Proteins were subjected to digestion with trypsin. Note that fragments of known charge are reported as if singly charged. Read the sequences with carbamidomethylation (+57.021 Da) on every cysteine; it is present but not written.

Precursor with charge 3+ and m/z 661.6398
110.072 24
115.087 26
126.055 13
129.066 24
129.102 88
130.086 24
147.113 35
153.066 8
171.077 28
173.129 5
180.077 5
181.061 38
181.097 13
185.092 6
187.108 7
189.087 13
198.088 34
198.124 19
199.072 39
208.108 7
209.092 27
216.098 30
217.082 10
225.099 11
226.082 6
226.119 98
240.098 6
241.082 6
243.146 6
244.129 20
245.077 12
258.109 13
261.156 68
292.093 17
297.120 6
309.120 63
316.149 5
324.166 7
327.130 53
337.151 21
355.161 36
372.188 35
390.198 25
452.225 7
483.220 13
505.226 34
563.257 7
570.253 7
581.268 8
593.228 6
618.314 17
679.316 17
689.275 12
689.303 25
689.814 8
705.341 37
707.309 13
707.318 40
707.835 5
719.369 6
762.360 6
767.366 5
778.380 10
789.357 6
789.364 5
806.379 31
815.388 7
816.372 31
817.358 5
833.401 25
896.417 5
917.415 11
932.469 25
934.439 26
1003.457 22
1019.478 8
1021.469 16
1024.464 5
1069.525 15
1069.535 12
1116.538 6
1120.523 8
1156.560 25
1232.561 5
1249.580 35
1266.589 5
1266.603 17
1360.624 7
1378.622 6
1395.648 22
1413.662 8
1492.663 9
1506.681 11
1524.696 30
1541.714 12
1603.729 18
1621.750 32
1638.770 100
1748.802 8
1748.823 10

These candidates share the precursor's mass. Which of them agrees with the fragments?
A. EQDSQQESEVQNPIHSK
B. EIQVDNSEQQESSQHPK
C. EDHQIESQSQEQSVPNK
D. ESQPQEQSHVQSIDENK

D, i.e. ESQPQEQSHVQSIDENK.

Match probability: 99%
Identified fragments:
* 110.072 = imm(H)
* 129.102 = y1-H2O
* 130.086 = y1-NH3
* 147.113 = y1
* 189.087 = a2
* 198.088 = int SQ-H2O
* 198.124 = int QP-CO
* 199.072 = b2-H2O
* 216.098 = int SQ
* 217.082 = b2
* 225.099 = int SH
* 226.119 = int QP
* 240.098 = int QE-H2O
* 243.146 = y2-H2O
* 244.129 = y2-NH3
* 245.077 = int DE
* 258.109 = int QE
* 261.156 = y2
* 316.149 = int SID
* 324.166 = int SHV
* 327.130 = b3-H2O
* 337.151 = int PQE-H2O
* 355.161 = int PQE
* 372.188 = y3-H2O
* 390.198 = y3
* 452.225 = int QSHV
* 483.220 = int QPQE
* 505.226 = y4
* 570.253 = b5
* 618.314 = y5
* 705.341 = y6
* 707.309 = int PQEQSH
* 762.360 = y13-H2O++
* 815.388 = y7-H2O
* 816.372 = y7-NH3
* 833.401 = y7
* 932.469 = y8
* 1069.525 = y9
* 1156.560 = y10
* 1266.603 = y11-H2O
* 1395.648 = y12-H2O
* 1413.662 = y12
* 1524.696 = y13-NH3
* 1541.714 = y13
* 1621.750 = y14-NH3
* 1638.770 = y14
* 1748.823 = y15-H2O